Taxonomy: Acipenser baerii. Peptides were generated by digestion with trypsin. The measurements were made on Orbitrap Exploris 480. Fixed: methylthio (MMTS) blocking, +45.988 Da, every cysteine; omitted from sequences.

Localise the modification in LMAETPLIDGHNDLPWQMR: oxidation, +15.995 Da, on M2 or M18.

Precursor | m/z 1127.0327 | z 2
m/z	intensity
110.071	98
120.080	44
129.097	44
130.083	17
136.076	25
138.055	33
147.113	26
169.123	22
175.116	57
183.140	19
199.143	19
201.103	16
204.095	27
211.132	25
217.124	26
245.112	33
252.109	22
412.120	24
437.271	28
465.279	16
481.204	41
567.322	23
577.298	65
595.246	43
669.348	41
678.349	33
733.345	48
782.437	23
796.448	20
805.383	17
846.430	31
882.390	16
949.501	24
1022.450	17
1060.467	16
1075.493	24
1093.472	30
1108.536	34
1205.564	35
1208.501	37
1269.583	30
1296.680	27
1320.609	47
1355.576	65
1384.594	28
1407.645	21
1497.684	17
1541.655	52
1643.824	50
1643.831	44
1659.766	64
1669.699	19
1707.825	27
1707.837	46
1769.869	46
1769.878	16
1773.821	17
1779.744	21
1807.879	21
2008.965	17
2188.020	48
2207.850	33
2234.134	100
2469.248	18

Site = M18; peptide = LMAETPLIDGHNDLPWQM[Oxidation]R. Localization to M18 is in line with y5 at 733.345, y10 at 1269.583 and y11 at 1384.594; localization to M2 is not.

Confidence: 90%
Ions assigned: 110.071 (Imm-H), 175.116 (y1), 1643.824 (y14-CH4SO), 733.345 (y5), 1320.609 (y11-CH4SO), 669.348 (y5-CH4SO), 846.430 (y6), 1269.583 (y10), 1384.594 (y11), 1707.825 (y14), 1075.493 (y8), 1407.645 (b13), 1497.684 (y12), 2008.965 (y17)